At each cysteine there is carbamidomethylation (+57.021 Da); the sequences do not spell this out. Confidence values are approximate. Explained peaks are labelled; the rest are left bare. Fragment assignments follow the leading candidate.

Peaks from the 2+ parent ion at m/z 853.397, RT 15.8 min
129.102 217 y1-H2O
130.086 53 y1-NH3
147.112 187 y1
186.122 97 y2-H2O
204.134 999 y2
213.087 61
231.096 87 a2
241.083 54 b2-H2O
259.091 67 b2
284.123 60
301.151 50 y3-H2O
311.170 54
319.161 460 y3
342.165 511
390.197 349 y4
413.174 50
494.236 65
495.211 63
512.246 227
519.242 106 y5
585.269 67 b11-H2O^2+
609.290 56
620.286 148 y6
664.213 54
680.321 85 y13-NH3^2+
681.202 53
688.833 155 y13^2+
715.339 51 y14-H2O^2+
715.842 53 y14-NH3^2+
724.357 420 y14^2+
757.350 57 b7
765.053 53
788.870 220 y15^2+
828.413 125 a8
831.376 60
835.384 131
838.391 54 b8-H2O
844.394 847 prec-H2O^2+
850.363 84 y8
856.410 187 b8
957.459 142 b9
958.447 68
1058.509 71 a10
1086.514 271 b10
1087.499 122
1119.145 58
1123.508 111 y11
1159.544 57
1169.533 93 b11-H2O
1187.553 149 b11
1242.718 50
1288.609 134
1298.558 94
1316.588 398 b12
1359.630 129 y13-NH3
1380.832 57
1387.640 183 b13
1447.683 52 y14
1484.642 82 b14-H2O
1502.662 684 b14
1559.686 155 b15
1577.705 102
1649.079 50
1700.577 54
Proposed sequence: EEAPRSSVTETEADGK
Match probability: 99%
Modifications: none | Theoretical neutral mass: 1704.7802 Da | Share of listed intensity explained: 77% | Bond coverage: 13 of 15 | Residues whose order the peaks leave open: P4-R5

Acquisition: Experimental condition: run type: standard. Fragment ions were generated by HCD. These are synthetic peptides, not a digest.